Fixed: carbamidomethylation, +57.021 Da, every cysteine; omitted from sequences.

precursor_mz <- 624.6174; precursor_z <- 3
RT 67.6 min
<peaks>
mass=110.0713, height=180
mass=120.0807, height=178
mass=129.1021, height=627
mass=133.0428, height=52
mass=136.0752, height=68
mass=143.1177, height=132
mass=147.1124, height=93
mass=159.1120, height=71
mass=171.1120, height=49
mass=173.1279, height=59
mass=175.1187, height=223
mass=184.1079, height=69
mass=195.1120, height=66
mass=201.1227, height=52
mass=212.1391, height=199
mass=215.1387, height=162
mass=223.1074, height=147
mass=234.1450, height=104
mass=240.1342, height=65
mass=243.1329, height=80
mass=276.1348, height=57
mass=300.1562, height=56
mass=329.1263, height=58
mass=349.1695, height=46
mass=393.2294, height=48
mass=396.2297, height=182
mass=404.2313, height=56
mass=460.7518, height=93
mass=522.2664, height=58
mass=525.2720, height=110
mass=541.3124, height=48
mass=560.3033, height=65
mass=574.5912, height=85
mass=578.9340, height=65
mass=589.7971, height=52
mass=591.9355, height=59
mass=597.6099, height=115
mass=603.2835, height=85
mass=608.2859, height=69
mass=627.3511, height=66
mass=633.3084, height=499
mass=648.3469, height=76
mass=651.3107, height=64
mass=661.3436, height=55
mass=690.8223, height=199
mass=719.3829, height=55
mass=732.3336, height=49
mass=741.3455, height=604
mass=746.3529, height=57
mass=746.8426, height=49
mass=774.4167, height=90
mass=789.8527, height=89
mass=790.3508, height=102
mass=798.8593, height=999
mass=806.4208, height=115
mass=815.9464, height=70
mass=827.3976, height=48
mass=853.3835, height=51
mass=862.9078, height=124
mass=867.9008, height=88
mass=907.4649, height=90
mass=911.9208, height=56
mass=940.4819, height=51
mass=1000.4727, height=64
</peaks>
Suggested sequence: M(+15.99)KDTDSEEEIREAFR
Match confidence: near certain
Mods: oxidation on M1 | Intensity explained: 53% | Neutral mass: 1870.830 Da | Order taken from the database: I10-R11, E12-F14
Explained peaks: y13++ = 798.8593; y12++ = 741.3455; y10++ = 633.3084; y1 = 175.1187; b2-CH4SO = 212.1391; y11++ = 690.8223; y6++ = 396.2297; imm F = 120.0807; internal EI-CO = 215.1387; y14++ = 862.9078; y8++ = 525.2720; y13-NH3++ = 790.3508; y7++ = 460.7518; y13-H2O++ = 789.8527; p-CH4SO+++ = 603.2835; internal EI = 243.1329; y4 = 522.2664; b2 = 276.1348; y5-NH3 = 661.3436; y9++ = 589.7971; y12-H2O++ = 732.3336
Likely co-fragmented peptide: VDQTSASILCR (2+, m/z 625.31): y5 = 648.3469; y6 = 719.3829; y7 = 806.4208; y8 = 907.4649

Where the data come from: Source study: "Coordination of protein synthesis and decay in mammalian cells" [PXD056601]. The sample originates from Mus musculus. The protein sample was treated with trypsin for digestion. MS instrument: Orbitrap Exploris 480 | fragmentation: HCD.